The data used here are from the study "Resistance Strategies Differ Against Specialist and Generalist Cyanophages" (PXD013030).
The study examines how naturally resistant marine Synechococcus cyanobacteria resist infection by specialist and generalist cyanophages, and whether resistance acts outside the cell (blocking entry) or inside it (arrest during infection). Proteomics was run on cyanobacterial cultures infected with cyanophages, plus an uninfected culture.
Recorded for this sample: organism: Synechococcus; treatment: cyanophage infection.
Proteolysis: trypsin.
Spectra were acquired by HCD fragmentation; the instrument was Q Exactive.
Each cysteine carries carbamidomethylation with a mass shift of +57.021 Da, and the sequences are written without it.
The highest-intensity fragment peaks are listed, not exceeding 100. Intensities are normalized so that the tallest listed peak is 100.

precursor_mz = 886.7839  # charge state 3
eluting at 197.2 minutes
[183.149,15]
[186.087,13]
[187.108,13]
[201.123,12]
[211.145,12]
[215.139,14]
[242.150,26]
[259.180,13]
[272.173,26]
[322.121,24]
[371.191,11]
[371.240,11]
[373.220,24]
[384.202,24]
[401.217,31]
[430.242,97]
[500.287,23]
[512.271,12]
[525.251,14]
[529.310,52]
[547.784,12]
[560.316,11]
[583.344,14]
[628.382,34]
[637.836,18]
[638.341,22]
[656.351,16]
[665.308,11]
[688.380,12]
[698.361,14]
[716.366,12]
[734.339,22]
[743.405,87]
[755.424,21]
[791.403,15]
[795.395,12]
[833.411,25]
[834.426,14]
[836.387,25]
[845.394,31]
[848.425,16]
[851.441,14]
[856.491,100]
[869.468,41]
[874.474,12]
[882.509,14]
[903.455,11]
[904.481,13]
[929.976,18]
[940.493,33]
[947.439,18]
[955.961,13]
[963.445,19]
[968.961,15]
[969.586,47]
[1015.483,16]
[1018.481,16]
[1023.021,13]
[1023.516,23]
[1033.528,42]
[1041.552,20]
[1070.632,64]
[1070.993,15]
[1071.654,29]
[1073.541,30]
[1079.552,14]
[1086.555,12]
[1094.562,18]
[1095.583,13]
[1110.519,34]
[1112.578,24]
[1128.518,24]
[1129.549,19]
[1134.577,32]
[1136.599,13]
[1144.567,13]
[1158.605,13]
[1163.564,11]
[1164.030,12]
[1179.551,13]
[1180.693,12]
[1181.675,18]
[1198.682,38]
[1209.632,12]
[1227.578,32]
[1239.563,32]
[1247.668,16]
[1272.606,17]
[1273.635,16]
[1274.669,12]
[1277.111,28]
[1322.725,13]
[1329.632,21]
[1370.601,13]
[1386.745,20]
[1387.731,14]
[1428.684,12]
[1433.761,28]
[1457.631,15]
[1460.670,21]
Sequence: VFHPTSSLATACGMQTLIDVVGPTR (secure)
Modified residues: only the fixed ones
Calculated mass: 2657.3305 Da
Precursor error: -0.3 ppm
Share of listed intensity explained: 40%
Cleavages seen: 14 of 24
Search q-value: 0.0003
Matched peaks: 201.123 -> int SL | 215.139 -> int TL | 371.191 -> int DVVG | 373.220 -> y3 | 384.202 -> b3 | 430.242 -> y4 | 512.271 -> b10-H2O²⁺ | 529.310 -> y5 | 547.784 -> b11-H2O²⁺ | 628.382 -> y6 | 743.405 -> y7 | 836.387 -> b16-H2O²⁺ | 845.394 -> b16²⁺ | 851.441 -> b8-H2O | 856.491 -> y8 | 940.493 -> b9 | 969.586 -> y9 | 1070.632 -> y10 | 1094.562 -> b11-H2O | 1112.578 -> b11 | 1134.577 -> b22-H2O²⁺ | 1198.682 -> y11 | 1272.606 -> b12 | 1329.632 -> b13 | 1386.745 -> y13 | 1460.670 -> b14